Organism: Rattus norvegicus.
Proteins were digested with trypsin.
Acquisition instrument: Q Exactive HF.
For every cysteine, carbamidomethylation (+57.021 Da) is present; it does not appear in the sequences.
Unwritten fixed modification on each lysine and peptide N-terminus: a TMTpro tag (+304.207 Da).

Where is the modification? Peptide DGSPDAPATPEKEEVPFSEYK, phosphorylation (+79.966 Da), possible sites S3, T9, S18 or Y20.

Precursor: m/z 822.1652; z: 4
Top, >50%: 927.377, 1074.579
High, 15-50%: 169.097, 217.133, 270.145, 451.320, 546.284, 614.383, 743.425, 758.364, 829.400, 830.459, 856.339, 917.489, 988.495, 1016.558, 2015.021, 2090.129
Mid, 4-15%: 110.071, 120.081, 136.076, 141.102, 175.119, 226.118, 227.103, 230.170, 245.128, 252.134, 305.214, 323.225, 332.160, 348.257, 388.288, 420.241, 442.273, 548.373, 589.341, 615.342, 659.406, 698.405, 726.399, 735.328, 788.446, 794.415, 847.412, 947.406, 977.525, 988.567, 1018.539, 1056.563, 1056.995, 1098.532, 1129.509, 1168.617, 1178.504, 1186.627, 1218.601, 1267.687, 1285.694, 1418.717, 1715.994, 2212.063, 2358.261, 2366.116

The modification is placed on S3, which gives DGS(ph)PDAPATPEKEEVPFSEYK. Fits S3, not T9: b5 at 856.339 and b6 at 927.377. Supporting ion data: y4 at 830.459, b6 at 927.377 and y6 at 1074.579. Fit: S3, not S18. A fit to y4 at 830.459, b6 at 927.377 and y6 at 1074.579 is obtained with S3 and not with Y20.

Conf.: high, 99%
Matched peaks:
- 451.320: y1 +K
- 614.383: y2 +Y
- 743.425: y3 +E
- 830.459: y4 +S
- 977.525: y5 +F
- 1074.579: y6 +P
- 2090.129: y12
- 420.241: b1 +D
- 856.339: b5
- 927.377: b6 +A
- 1056.995: b14(2+)
- 2212.063: b15 +V
- 726.399: y3-17
- 1056.563: y6-18
- 546.284: b3-98
- 758.364: b5-98
- 829.400: b6-98
- 1098.532: b9-98
- 1178.504: b9-18
- 2015.021: b14-98
- 141.102: internal AP-28
- 169.097: internal AP
- 217.133: internal PF-28
- 227.103: internal PE
- 245.128: internal PF
- 252.134: internal PAT-18
- 270.145: internal PAT
- 332.160: internal PFS
- 659.406: internal PEK
- 788.446: internal PEKE
- 917.489: internal PEKEE
- 1016.558: internal PEKEEV
- 120.081: imm F
- 136.076: imm Y
- 305.214: tag ion